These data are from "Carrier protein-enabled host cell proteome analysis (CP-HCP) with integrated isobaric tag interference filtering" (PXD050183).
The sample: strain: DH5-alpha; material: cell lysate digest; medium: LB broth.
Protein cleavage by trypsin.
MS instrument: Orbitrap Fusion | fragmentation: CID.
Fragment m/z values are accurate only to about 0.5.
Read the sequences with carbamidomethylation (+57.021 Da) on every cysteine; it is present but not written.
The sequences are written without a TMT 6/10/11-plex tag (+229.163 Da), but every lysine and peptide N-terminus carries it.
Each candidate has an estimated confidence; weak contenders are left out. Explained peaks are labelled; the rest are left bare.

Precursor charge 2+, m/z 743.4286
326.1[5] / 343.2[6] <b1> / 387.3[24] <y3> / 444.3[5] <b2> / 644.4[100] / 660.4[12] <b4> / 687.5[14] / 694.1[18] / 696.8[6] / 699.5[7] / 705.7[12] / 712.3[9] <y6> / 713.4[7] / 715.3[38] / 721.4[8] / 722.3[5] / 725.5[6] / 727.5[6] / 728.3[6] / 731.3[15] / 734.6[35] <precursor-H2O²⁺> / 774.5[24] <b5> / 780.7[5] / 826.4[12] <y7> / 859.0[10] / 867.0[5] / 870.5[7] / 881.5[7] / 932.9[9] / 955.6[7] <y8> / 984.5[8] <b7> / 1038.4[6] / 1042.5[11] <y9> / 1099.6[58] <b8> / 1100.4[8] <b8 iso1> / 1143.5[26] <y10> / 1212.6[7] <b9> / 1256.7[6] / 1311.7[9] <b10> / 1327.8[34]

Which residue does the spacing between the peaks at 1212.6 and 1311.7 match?
Peak-to-peak difference 99.1; matches valine (V), residue mass 99.1.

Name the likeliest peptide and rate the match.
* LTSENPIDLVR - high

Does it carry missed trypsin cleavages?
Zero.

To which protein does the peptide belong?
Fructose-bisphosphate aldolase class 1 (fbaB, P0A991), residues 263 to 273.

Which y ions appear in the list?
y3, y6, y7, y8, y9 and y10.

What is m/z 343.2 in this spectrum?
The annotation at m/z 343.2 is b1, which stands for the first residue (L), charge 1+.